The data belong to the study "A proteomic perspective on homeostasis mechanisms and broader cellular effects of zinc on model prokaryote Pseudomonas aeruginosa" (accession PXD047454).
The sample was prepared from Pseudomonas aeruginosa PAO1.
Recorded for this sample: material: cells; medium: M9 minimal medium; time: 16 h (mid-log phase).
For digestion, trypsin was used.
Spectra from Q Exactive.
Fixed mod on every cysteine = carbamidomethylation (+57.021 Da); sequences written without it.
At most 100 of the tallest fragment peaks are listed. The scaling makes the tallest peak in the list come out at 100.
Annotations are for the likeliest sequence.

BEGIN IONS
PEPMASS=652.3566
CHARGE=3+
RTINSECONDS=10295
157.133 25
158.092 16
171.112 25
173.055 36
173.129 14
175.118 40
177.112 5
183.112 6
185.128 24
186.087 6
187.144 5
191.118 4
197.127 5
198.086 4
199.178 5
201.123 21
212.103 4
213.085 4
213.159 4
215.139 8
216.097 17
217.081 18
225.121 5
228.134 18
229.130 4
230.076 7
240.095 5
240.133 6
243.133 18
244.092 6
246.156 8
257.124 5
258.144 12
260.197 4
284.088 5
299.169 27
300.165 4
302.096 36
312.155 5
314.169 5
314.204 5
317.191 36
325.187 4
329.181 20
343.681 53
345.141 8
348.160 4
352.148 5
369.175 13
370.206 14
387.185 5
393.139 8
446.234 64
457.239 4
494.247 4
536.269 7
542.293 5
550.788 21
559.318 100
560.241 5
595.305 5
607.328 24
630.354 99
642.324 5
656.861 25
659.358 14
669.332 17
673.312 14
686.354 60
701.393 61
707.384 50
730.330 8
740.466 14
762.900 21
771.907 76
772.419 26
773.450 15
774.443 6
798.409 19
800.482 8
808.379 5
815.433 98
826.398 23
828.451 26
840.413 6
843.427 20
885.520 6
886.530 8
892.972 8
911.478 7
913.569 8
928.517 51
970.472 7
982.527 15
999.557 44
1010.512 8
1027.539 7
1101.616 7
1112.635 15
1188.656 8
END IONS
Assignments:
| m/z | ion |
|---|---|
| 157.133 | internal LA-CO |
| 158.092 | y1-NH3+ |
| 171.112 | b2+ |
| 173.129 | internal IS-CO |
| 175.118 | y1+ |
| 183.112 | internal IS-H2O |
| 185.128 | internal LA |
| 186.087 | internal NA |
| 198.086 | internal TN-H2O |
| 201.123 | internal IS |
| 215.139 | internal IE-CO |
| 216.097 | internal TN |
| 217.081 | internal SE |
| 225.121 | internal IE-H2O |
| 228.134 | internal NL |
| 229.130 | y2-NH3+ |
| 240.133 | b3-H2O+ |
| 243.133 | internal IE |
| 246.156 | y2+ |
| 257.124 | internal NAA |
| 258.144 | b3+ |
| 299.169 | internal ALN |
| 300.165 | y3-NH3+ |
| 314.169 | internal AIE |
| 317.191 | y3+ |
| 329.181 | internal TNL |
| 345.141 | internal SEQ |
| 369.175 | b4-H2O+ |
| 370.206 | internal ALNA |
| 387.185 | b4+ |
| 446.234 | y4+ |
| 457.239 | internal QTNL |
| 542.293 | y5-NH3+ |
| 559.318 | y5+ |
| 630.354 | y6+ |
| 701.393 | y7+ |
| 730.330 | b7+ |
| 798.409 | y8-NH3+ |
| 815.433 | y8+ |
| 826.398 | b8-NH3+ |
| 843.427 | b8+ |
| 892.972 | y17++ |
| 928.517 | y9+ |
| 982.527 | y10-NH3+ |
| 999.557 | y10+ |
| 1010.512 | b10-NH3+ |
| 1027.539 | b10+ |
| 1112.635 | y11+ |
Sequence: GISEQTNLLALNAAIEAAR, high
Modifications: none | Elemental formula: C83H143N25O29 | Calculated mass: 1954.0484 Da | Mass error: -0.2 ppm | Share of listed intensity explained: 60% | Cleavages seen: 15 of 18 | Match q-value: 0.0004 | Neutral mass: 1954.048 Da